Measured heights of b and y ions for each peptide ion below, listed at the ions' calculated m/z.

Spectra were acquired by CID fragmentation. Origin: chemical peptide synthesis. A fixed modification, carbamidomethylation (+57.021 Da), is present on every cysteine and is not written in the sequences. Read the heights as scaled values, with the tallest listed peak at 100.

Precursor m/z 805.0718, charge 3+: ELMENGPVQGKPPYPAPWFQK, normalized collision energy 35
(243.134,2) "b2"
(275.171,1) "y2"
(304.663,1) "y4 2+"
(374.174,2) "b3"
(422.240,2) "y3"
(437.235,6) "y7 2+"
(503.217,4) "b4"
(567.293,10) "y9 2+"
(592.292,4) "b11 2+"
(608.319,2) "y4"
(615.819,100) "y10 2+"
(617.260,6) "b5"
(674.281,8) "b6"
(679.866,8) "y11 2+"
(705.372,10) "y5"
(708.377,69) "y12 2+"
(771.334,9) "b7"
(772.406,39) "y13 2+"
(776.409,10) "y6"
(819.403,1) "b15 2+"
(854.922,5) "b16 2+"
(870.467,32) "y15 2+"
(873.462,33) "y7"
(898.978,44) "y16 2+"
(903.448,2) "b17 2+"
(998.461,8) "b9"
(1020.521,25) "y18 2+"
(1036.525,5) "y8"
(1055.483,2) "b10"
(1070.022,3) "b19 2+"
(1086.041,25) "y19 2+"
(1133.578,5) "y9"
(1134.051,5) "b20 2+"
(1142.583,3) "y20 2+"
(1183.578,15) "b11"
(1230.631,12) "y10"
(1280.630,1) "b12"
(1415.747,1) "y12"
(1540.746,1) "b14"
(1796.948,1) "y16"

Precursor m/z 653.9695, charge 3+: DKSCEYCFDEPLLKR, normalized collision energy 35
(244.129,4) "b2"
(246.100,1) "b4 2+"
(265.195,1) "y4 2+"
(303.214,4) "y2"
(313.721,19) "y5 2+"
(331.161,1) "b3"
(378.242,8) "y6 2+"
(392.153,2) "b6 2+"
(416.298,7) "y3"
(435.756,3) "y7 2+"
(472.168,1) "b7 2+"
(491.192,1) "b4"
(509.290,3) "y8 2+"
(529.382,6) "y4"
(545.702,1) "b8 2+"
(589.305,7) "y9 2+"
(603.216,4) "b9 2+"
(620.234,5) "b5"
(626.435,37) "y5"
(670.837,8) "y10 2+"
(716.263,1) "b11 2+"
(735.358,6) "y11 2+"
(755.477,12) "y6"
(772.805,1) "b12 2+"
(783.298,5) "b6"
(815.374,20) "y12 2+"
(829.347,1) "b13 2+"
(858.890,100) "y13 2+"
(870.504,10) "y7"
(893.395,1) "b14 2+"
(943.328,6) "b7"
(1017.573,6) "y8"
(1090.397,3) "b8"
(1177.603,1) "y9"
(1205.424,10) "b9"
(1334.466,4) "b10"
(1340.667,1) "y10"
(1469.709,1) "y11"
(1544.603,1) "b12"
(1657.687,1) "b13"

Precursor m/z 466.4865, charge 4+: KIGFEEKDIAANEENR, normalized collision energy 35
(145.085,1) "y2 2+"
(150.108,1) "b3 2+"
(175.119,4) "y1"
(209.606,1) "y3 2+"
(242.186,2) "b2"
(274.127,6) "y4 2+"
(278.157,1) "b7 3+"
(288.163,3) "b5 2+"
(289.162,39) "y2"
(299.208,1) "b3"
(316.499,1) "b8 3+"
(331.149,23) "y5 2+"
(352.684,1) "b6 2+"
(354.194,1) "b9 3+"
(366.667,9) "y6 2+"
(377.873,22) "b10 3+"
(387.195,1) "y10 3+"
(401.552,24) "b11 3+"
(402.186,24) "y7 2+"
(416.732,3) "b7 2+"
(418.204,49) "y3"
(430.209,3) "y11 3+"
(439.566,19) "b12 3+"
(458.728,1) "y8 2+"
(473.223,2) "y12 3+"
(474.245,3) "b8 2+"
(482.581,1) "b13 3+"
(522.246,2) "y13 3+"
(525.595,8) "b14 3+"
(530.787,46) "b9 2+"
(541.253,1) "y14 3+"
(547.247,29) "y4"
(563.609,2) "b15 3+"
(566.306,100) "b10 2+"
(575.319,5) "b5"
(578.948,8) "y15 3+"
(601.824,77) "b11 2+"
(658.846,50) "b12 2+"
(661.290,8) "y5"
(704.361,3) "b6"
(709.331,1) "y12 2+"
(723.367,13) "b13 2+"
(732.327,1) "y6"
(803.364,1) "y7"
(811.376,1) "y14 2+"
(832.456,1) "b7"
(916.448,1) "y8"
(947.483,1) "b8"
(1060.567,1) "b9"
(1316.684,1) "b12"

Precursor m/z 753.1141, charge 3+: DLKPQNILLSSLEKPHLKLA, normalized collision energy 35
(229.118,1) "b2"
(291.192,1) "y5 2+"
(331.234,2) "y3"
(357.213,2) "b3"
(403.766,2) "y7 2+"
(405.229,1) "b7 2+"
(444.318,2) "y4"
(454.266,3) "b4"
(461.771,1) "b8 2+"
(468.287,2) "y8 2+"
(518.313,2) "b9 2+"
(561.830,3) "b10 2+"
(568.345,3) "y10 2+"
(581.377,4) "y5"
(582.325,4) "b5"
(605.346,3) "b11 2+"
(668.403,5) "y12 2+"
(678.430,13) "y6"
(696.367,13) "b6"
(781.487,1) "y14 2+"
(790.456,1) "b14 2+"
(806.525,5) "y7"
(809.452,5) "b7"
(838.509,3) "y15 2+"
(838.983,3) "b15 2+"
(902.538,2) "y16 2+"
(907.512,8) "b16 2+"
(922.536,7) "b8"
(935.567,7) "y8"
(951.065,100) "y17 2+"
(964.054,10) "b17 2+"
(1015.112,3) "y18 2+"
(1028.102,4) "b18 2+"
(1035.620,5) "b9"
(1048.651,9) "y9"
(1071.654,1) "y19 2+"
(1084.644,2) "b19 2+"
(1122.652,2) "b10"
(1135.683,2) "y10"
(1209.684,1) "b11"
(1222.715,3) "y11"
(1322.768,1) "b12"
(1335.799,1) "y12"
(1448.884,1) "y13"
(1451.810,2) "b13"
(1561.968,1) "y14"
(1579.905,1) "b14"
(1676.958,1) "b15"
(1804.069,1) "y16"